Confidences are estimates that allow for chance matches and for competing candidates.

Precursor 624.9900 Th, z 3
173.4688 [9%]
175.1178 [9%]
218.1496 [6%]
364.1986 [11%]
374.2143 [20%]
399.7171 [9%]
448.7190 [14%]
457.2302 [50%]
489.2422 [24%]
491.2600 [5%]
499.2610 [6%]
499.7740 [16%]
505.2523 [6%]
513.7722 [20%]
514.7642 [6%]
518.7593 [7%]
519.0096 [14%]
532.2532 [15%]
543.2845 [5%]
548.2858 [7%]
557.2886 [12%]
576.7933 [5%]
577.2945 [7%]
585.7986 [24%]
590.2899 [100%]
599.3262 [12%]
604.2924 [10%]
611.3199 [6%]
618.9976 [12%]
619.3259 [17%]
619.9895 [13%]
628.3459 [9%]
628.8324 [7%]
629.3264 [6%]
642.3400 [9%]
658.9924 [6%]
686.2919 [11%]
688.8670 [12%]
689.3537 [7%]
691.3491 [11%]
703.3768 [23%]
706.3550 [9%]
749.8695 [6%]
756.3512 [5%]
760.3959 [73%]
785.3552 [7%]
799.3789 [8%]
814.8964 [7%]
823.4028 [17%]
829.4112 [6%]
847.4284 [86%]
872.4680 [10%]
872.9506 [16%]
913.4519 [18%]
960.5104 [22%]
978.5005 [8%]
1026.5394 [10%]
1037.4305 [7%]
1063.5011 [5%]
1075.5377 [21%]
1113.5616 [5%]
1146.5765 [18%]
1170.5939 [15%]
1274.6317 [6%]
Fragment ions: y5 at 590.2899; y8 at 847.4284; y7 at 760.3959; b8 2+ at 457.2302; b11 2+ at 585.7986; y4 at 489.2422; y6 at 703.3768; y9 at 960.5104; y10 at 1075.5377; y3 at 374.2143; b9 2+ at 513.7722; y11 at 1146.5765; b8 at 913.4519; y15 2+ at 823.4028; b11 at 1170.5939; b8-NH3 2+ at 448.7190; b10 2+ at 557.2886; b5 at 599.3262; b6 2+ at 364.1986; b9 at 1026.5394; y13 2+ at 706.3550; y1 at 175.1178; b12 2+ at 642.3400; b7 2+ at 399.7171; y15-NH3 2+ at 814.8964; b11-H2O 2+ 13C at 577.2945; b10-H2O 2+ at 548.2858; y8-H2O at 829.4112; y14 2+ at 749.8695; y12 at 1274.6317; b10 at 1113.5616; b11-H2O 2+ at 576.7933
Potential peptides:
  KVFSHQADLSGITDQAR	0.99
Formula: C80H129N25O27 | Precursor error: -0.4 ppm | Matched intensity: 70% | Bonds covered: 14 of 16 | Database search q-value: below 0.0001 | Measured neutral mass: 1871.948 Da | Stretches of unproven order: K1-V2, Q15-A16

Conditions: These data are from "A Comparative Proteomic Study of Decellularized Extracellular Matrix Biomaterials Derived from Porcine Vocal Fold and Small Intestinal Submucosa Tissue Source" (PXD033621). The sample was taken from Sus scrofa. The sample: material: vocal fold; treatment: native (not decellularized). Proteins were cut into peptides with trypsin. The spectra were recorded on Orbitrap Fusion.